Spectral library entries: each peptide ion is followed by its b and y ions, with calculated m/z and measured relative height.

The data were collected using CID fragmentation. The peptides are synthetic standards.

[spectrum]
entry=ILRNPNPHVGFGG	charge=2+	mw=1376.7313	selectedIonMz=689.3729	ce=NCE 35
Mass  Abundance  Ion
280.129  30  y(3)+
337.151  20  y(4)+
354.711  40  b(6)++
383.277  70  b(3)+
403.238  40  b(7)++
436.219  130  y(5)+
441.217  20  y(9)++
471.767  330  b(8)++
497.319  110  b(4)+
498.238  60  y(10)++
521.301  999  b(9)++
549.812  210  b(10)++
573.278  80  y(6)+
576.289  90  y(11)++
594.372  30  b(5)+
623.346  629  b(11)++
632.831  70  y(12)++
651.857  300  b(12)++
670.331  330  y(7)+
708.415  490  b(6)+
784.374  20  y(8)+
805.468  60  b(7)+
881.426  90  y(9)+
942.527  400  b(8)+
995.469  50  y(10)+
1041.595  70  b(9)+
1151.570  30  y(11)+

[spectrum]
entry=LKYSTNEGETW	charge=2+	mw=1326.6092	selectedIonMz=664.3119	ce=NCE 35
Mass  Abundance  Ion
205.097  160  y(1)+
242.186  130  b(2)+
306.145  430  y(2)+
405.250  90  b(3)+
435.187  20  y(3)+
447.222  30  b(8)++
492.209  200  y(4)+
511.743  30  b(9)++
562.267  290  b(10)++
593.329  150  b(5)+
607.770  130  y(10)++
621.251  140  y(5)+
707.372  130  b(6)+
735.294  140  y(6)+
836.342  519  y(7)+
893.436  90  b(8)+
923.374  100  y(8)+
1022.479  759  b(9)+
1086.438  470  y(9)+
1123.527  999  b(10)+
1214.532  30  y(10)+

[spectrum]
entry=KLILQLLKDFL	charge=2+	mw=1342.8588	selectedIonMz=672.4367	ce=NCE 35
Mass  Abundance  Ion
242.186  30  b(2)+
279.170  50  y(2)+
298.710  10  b(5)++
355.270  100  b(3)+
394.197  10  y(3)+
468.354  130  b(4)+
475.842  20  b(8)++
522.292  180  y(4)+
533.355  290  b(9)++
551.847  30  y(9)++
596.413  110  b(5)+
606.889  999  b(10)++
608.389  380  y(10)++
635.376  160  y(5)+
709.497  140  b(6)+
748.460  110  y(6)+
822.581  360  b(7)+
876.519  80  y(7)+
950.676  180  b(8)+
989.603  140  y(8)+
1065.703  120  b(9)+
1102.687  120  y(9)+
1212.771  30  b(10)+
1215.771  80  y(10)+

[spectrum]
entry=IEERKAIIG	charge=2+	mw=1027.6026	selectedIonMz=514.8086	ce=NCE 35
Mass  Abundance  Ion
189.123  130  y(2)+
243.134  210  b(2)+
302.207  20  y(3)+
329.224  50  y(6)++
364.208  30  b(6)++
372.177  60  b(3)+
373.245  20  y(4)+
393.745  629  y(7)++
420.751  310  b(7)++
458.267  300  y(8)++
477.293  999  b(8)++
501.340  40  y(5)+
528.278  20  b(4)+
656.373  70  b(5)+
657.441  170  y(6)+
727.410  190  b(6)+
786.483  110  y(7)+
840.494  559  b(7)+
915.526  20  y(8)+